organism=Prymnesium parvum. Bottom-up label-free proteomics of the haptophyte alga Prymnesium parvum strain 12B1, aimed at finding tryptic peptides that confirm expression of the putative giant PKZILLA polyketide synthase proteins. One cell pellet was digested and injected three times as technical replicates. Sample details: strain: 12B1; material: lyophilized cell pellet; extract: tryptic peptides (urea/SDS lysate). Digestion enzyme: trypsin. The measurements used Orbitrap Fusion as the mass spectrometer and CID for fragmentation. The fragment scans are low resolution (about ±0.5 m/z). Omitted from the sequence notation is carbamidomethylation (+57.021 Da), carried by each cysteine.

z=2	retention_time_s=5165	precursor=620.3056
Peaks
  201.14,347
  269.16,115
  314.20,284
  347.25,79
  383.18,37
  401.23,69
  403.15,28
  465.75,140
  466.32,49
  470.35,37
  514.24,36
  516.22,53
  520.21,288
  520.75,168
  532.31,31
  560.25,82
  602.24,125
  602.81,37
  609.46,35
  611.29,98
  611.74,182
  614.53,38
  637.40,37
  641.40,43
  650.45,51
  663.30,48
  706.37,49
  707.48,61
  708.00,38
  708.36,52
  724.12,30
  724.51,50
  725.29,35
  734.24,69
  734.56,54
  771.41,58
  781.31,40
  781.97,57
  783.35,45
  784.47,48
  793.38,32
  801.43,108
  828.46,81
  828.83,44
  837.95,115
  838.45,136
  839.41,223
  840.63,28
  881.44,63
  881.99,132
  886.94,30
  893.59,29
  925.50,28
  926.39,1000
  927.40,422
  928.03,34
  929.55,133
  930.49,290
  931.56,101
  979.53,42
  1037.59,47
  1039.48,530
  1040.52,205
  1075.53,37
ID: SLISDDDFSIK
Match confidence: 0.99
Calculated monoisotopic mass: 1238.6030 Da | Explained intensity: 53% | Cleavages seen: 6 of 10 | Protein match: NADH-quinone oxidoreductase subunit D domain-containing protein (AB1Y20_019179, A0AB34JTI2) | Taxon: Prymnesium parvum | Precursor neutral mass: 1238.597 Da
Interpreted peaks: 201.14 [b2]; 314.20 [b3]; 347.25 [y3]; 383.18 [b4-18]; 401.23 [b4]; 516.22 [b5]; 520.21 [y9^2+]; 609.46 [y5]; 611.29 [prec-18^2+]; 706.37 [y6-18]; 839.41 [y7]; 926.39 [y8]; 927.40 [y8 iso1]; 1039.48 [y9]; 1040.52 [y9 iso1]; 1075.53 [b10-18]